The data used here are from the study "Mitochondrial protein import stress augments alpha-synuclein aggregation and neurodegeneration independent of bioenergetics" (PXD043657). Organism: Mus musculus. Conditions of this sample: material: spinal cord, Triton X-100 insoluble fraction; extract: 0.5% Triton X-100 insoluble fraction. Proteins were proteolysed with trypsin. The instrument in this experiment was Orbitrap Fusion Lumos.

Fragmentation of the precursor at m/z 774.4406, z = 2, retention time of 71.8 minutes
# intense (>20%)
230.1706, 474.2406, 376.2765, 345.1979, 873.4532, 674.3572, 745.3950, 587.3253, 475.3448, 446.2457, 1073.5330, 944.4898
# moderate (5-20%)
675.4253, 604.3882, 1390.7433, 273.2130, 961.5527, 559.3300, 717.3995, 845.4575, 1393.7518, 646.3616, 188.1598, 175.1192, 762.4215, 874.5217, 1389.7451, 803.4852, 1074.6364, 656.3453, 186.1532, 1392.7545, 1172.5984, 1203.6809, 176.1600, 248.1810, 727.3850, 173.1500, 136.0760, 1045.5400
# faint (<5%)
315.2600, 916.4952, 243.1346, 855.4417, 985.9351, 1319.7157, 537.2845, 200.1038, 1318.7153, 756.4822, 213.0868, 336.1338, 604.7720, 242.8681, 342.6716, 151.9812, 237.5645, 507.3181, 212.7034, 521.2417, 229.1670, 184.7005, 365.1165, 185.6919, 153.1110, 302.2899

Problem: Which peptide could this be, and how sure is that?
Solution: (+229.16)-DELSAQAEVK(+229.16)
Reliability: 99%

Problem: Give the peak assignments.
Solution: 200.10 (int(AQ)) | 230.17 (whole tag) | 243.13 (int(EL)) | 345.20 (b1) | 376.28 (y1) | 446.25 (a2) | 474.24 (b2) | 475.34 (y2) | 559.33 (a3) | 587.33 (b3) | 604.39 (y3) | 646.36 (a4) | 656.35 (b4-H2O) | 674.36 (b4) | 675.43 (y4) | 717.40 (a5) | 727.39 (b5-H2O) | 745.40 (b5) | 803.49 (y5) | 845.46 (a6) | 855.44 (b6-H2O) | 873.45 (b6) | 874.52 (y6) | 916.50 (a7) | 944.49 (b7) | 961.55 (y7) | 1045.54 (a8) | 1073.53 (b8) | 1074.64 (y8) | 1172.60 (b9) | 1203.68 (y9)

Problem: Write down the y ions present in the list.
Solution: y1, y2, y3, y4, y5, y6, y7, y8 and y9.

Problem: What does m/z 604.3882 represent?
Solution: The signal at m/z 604.3882 is annotated y3: the last 3 residues (EVK), charge 1+.

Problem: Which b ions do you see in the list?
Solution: b1, b2, b3, b4, b5, b6, b7, b8 and b9.

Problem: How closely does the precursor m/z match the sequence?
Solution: theoretical_mz=774.4377; error=+3.8 ppm.